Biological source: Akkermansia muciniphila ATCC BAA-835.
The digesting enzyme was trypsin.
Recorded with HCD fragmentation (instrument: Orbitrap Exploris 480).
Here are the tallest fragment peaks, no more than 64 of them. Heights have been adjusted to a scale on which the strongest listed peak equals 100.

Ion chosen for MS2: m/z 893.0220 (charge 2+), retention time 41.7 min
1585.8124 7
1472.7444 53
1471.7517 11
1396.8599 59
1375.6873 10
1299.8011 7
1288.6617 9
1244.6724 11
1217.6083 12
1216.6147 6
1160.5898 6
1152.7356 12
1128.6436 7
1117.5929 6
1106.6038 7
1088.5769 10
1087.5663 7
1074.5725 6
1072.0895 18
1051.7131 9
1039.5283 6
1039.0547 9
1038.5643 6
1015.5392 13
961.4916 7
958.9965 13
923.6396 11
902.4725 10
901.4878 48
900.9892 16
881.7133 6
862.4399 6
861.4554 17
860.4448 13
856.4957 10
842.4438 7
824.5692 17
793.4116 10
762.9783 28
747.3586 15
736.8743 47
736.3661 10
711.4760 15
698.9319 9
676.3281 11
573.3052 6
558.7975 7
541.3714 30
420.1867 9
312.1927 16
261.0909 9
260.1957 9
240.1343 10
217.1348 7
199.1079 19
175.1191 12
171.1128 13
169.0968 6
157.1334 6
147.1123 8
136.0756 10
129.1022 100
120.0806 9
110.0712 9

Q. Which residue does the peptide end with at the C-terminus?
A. Lysine, K.

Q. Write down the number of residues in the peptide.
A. The peptide is 16 residues long.

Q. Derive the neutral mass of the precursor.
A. 1784.029 Da. Working: subtract the proton mass 1.00728 from the m/z, then multiply by 2.

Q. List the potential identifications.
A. MEKPFTQVLGLPALLK
Reliability: 99%

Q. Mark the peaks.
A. {"120.0806": "imm(F)", "129.1022": "y1-18", "147.1123": "y1", "260.1957": "y2", "261.0909": "b2", "541.3714": "y5", "573.3052": "PFTQV internal", "698.9319": "y13^2+", "711.4760": "y7", "762.9783": "y14^2+", "824.5692": "y8", "923.6396": "y9", "961.4916": "b8", "1074.5725": "b9", "1152.7356": "y11", "1244.6724": "b11", "1299.8011": "y12", "1396.8599": "y13"}
Probably mixed in: TPLPSAENLLAGLDESR, 2+, precursor 891.97. Ions: y1 175.1191, b2 199.1079, b3 312.1927, y6 676.3281, y7 747.3586, y8 860.4448, y11 1216.6147